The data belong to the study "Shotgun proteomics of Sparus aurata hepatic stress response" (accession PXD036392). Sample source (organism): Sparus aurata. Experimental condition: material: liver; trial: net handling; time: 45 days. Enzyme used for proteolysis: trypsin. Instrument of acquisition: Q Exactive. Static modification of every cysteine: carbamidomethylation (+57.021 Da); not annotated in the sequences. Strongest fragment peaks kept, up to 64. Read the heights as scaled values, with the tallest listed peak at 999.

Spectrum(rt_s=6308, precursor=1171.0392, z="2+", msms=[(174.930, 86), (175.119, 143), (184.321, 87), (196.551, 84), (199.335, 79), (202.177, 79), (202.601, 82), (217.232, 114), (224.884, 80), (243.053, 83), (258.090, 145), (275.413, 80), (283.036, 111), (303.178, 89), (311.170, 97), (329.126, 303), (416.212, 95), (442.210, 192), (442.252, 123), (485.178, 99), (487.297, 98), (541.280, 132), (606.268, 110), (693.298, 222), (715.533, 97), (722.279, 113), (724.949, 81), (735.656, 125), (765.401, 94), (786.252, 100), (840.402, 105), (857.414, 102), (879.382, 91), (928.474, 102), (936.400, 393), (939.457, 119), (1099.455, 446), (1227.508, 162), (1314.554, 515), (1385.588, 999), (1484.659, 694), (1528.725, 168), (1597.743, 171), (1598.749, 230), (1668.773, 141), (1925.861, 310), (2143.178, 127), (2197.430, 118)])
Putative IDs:
* LTNSPCALVASQYGWSGNMER (0.99)
Formula: C99H153N29O33S2; Calculated monoisotopic mass: 2340.0627 Da; Explained intensity: 70%; Measured neutral mass: 2340.064 Da
Fragment annotation:
175.12,y1
258.09,internal PC
311.17,b3-H2O
329.13,internal PCA
416.21,b4
442.21,internal PCAL
541.28,internal PCALV
606.27,y5
693.30,y6
840.40,b8-NH3
857.41,b8
879.38,y7
936.40,y8
939.46,b9-NH3
1099.46,y9
1227.51,y10
1314.55,y11
1385.59,y12
1484.66,y13
1597.74,y14
1598.75,y14 13C
1668.77,y15
1925.86,y17